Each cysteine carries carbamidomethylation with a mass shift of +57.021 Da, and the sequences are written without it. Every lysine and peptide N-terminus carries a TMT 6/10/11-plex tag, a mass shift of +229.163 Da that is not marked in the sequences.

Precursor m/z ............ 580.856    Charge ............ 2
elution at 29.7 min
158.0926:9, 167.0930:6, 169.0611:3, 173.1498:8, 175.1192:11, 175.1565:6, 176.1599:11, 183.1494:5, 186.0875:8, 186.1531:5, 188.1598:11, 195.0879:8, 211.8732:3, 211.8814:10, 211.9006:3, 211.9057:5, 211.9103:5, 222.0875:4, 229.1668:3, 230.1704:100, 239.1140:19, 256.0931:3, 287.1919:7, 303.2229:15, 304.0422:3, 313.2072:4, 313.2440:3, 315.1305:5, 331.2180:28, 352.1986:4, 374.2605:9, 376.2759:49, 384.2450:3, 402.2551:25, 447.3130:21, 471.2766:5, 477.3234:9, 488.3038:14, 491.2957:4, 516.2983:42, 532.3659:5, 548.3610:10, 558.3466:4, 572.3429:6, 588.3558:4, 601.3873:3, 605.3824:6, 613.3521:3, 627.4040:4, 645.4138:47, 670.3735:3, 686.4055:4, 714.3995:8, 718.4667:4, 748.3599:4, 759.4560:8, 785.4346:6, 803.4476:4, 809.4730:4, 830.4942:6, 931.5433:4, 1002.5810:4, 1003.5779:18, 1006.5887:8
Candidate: TANPTAK
Est. probability: 0.99
Mods: only the fixed ones
Share of listed intensity explained: 63%
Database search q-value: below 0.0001
Assigned peaks:
158.0926:9 = internal AN-CO, 167.0930:6 = none, 169.0611:3 = none, 173.1498:8 = none, 175.1192:11 = none, 175.1565:6 = none, 176.1599:11 = none, 183.1494:5 = none, 186.0875:8 = internal AN, 186.1531:5 = none, 188.1598:11 = none, 195.0879:8 = none, 211.8732:3 = none, 211.8814:10 = none, 211.9006:3 = none, 211.9057:5 = none, 211.9103:5 = none, 222.0875:4 = none, 229.1668:3 = none, 230.1704:100 = cleaved tag, 239.1140:19 = none, 256.0931:3 = none, 287.1919:7 = none, 303.2229:15 = a1, 304.0422:3 = none, 313.2072:4 = none, 313.2440:3 = none, 315.1305:5 = none, 331.2180:28 = b1, 352.1986:4 = none, 374.2605:9 = a2, 376.2759:49 = y1, 384.2450:3 = b2-H2O, 402.2551:25 = b2, 447.3130:21 = y2, 471.2766:5 = none, 477.3234:9 = none, 488.3038:14 = a3, 491.2957:4 = none, 516.2983:42 = b3, 532.3659:5 = none, 548.3610:10 = y3, 558.3466:4 = none, 572.3429:6 = precursor-NH3++, 588.3558:4 = none, 601.3873:3 = none, 605.3824:6 = none, 613.3521:3 = b4, 627.4040:4 = y4-H2O, 645.4138:47 = y4, 670.3735:3 = none, 686.4055:4 = a5, 714.3995:8 = b5, 718.4667:4 = none, 748.3599:4 = none, 759.4560:8 = y5, 785.4346:6 = b6, 803.4476:4 = none, 809.4730:4 = none, 830.4942:6 = y6, 931.5433:4 = none, 1002.5810:4 = none, 1003.5779:18 = none, 1006.5887:8 = none

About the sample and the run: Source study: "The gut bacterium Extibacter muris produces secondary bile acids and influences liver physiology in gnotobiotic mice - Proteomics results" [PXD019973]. The sample originates from Mus musculus. Conditions of this sample: material: liver. For digestion, trypsin was used. MS instrument: Q Exactive HF.